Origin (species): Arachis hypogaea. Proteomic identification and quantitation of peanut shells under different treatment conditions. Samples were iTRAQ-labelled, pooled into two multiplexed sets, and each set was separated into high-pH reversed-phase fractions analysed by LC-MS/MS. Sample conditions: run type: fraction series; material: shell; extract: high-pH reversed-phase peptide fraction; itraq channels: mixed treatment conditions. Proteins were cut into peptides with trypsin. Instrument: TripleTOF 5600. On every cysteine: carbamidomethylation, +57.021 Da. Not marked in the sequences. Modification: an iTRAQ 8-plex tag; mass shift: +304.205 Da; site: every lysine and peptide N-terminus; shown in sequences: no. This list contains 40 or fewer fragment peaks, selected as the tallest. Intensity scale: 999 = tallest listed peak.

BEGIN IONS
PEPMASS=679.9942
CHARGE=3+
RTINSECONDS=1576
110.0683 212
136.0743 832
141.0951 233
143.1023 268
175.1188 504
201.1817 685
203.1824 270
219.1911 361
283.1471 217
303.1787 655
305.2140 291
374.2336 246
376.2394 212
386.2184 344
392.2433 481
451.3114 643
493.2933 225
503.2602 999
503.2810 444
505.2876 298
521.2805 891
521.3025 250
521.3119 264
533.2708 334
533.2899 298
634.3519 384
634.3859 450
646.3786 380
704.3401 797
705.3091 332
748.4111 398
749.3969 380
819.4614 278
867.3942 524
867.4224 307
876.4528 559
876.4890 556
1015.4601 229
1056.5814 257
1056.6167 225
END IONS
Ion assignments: 175.1188 y1, 303.1787 y2, 503.2602 y4, 704.3401 y6, 867.3942 y7, 392.2433 b1, 521.2805 b2, 748.4111 b4, 819.4614 b5, 876.4890 b6, 503.2810 b2-H2O, 493.2933 a2, 136.0743 imm. Y, 305.2140 cleaved tag
Peptide: SEINAGFFYSNAEQR via the M+1 peak - moderate, 80%